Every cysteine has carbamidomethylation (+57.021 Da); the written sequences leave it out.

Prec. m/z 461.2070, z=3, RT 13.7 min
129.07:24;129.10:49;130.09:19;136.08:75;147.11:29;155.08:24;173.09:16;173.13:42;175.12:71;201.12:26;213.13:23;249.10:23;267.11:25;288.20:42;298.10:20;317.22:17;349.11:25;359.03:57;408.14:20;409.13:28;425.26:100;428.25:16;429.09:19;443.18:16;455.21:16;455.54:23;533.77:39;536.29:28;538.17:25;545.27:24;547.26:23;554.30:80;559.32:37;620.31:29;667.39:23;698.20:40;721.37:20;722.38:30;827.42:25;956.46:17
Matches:
1. QCHECIEHIR - very high, 99%
Chemical formula: C55H88N20O18S2
Precursor mass error: -2.5 ppm
Explained intensity: 53%
Cleavages seen: 8 of 9
Source protein: Probable serine carboxypeptidase CPVL (CPVL, Q9H3G5)
Order not shown by the fragments: Q1-C2
Ion assignments: 175.12 y1 | 213.13 y3^2 | 249.10 int. HE-H2O | 267.11 int. HE | 288.20 y2 | 298.10 int. CH | 349.11 b5-H2O^2 | 408.14 b3-H2O | 409.13 b3-NH3 | 425.26 y3 | 455.21 p-H2O^3 | 455.54 p-NH3^3 | 536.29 y4-H2O | 538.17 b4-NH3 | 547.26 y8^2 | 554.30 y4 | 667.39 y5 | 698.20 b5-NH3 | 827.42 y6 | 956.46 y7

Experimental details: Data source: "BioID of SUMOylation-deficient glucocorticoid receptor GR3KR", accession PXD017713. The origin of the sample is Homo sapiens. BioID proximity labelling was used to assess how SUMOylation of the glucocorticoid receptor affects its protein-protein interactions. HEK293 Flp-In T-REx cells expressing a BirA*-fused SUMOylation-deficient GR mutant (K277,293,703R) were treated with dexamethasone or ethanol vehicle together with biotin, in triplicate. Recorded for this sample: strain: Flp-In 293 T-REx; material: cells; genotype: BirA*-GR3KR SUMOylation-deficient glucocorticoid receptor (K277,293,703R), tetracycline-inducible; treatment: dexamethasone; time: 6 h; extract: Strep-Tactin biotin pull-down. The sample was digested using trypsin. The instrument was LTQ Orbitrap Elite, and the fragmentation method was HCD.